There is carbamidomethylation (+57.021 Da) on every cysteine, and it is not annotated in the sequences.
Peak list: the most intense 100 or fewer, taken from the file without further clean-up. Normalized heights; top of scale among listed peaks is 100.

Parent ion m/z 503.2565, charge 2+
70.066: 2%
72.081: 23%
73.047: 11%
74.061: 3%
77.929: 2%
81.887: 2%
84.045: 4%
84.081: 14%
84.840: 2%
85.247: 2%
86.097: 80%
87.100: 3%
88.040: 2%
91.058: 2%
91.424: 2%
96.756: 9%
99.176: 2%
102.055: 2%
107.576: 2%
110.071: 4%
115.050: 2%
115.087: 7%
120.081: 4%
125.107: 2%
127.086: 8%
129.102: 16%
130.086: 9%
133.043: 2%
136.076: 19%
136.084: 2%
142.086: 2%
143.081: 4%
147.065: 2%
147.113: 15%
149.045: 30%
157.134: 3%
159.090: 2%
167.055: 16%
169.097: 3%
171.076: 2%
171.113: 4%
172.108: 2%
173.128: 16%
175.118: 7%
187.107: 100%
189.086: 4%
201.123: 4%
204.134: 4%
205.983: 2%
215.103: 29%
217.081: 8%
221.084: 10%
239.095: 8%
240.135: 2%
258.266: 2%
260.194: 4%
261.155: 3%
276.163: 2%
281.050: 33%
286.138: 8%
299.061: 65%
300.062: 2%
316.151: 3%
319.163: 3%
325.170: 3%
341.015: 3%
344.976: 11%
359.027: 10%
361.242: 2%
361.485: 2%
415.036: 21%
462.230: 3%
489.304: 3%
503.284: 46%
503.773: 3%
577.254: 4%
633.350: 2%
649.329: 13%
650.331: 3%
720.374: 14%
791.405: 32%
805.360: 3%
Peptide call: DVAACQTLK, probability 99%
PTMs: only the fixed ones
Elemental formula: C41H72N12O15S
Mass error: +2.4 ppm
Matched intensity: 48%
Bonds covered: 7 of 8
Source protein: Expressed protein (TRIADDRAFT_63795, B3RTA4)
Residues: 104-112
Ion assignments:
72.081 imm(V)
74.061 imm(T)
84.045 imm(Q-NH3)
84.081 imm(K-NH3)
86.097 imm(L/I)
87.100 imm(L/I) isotope
88.040 a1
115.087 int AA-CO
129.102 y1-H2O
130.086 y1-NH3
133.043 imm(C(cam))
143.081 int AA
147.113 y1
171.113 int VA
187.107 a2
215.103 b2
260.194 y2
286.138 b3
325.170 y5++
361.242 y3
489.304 y4
649.329 y5
650.331 y5 isotope
720.374 y6
791.405 y7

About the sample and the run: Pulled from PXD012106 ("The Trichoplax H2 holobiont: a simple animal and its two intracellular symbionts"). Organism: Trichoplax sp. H2. Sample conditions: material: whole animals. Digested with trypsin. These are HCD spectra acquired on Q Exactive.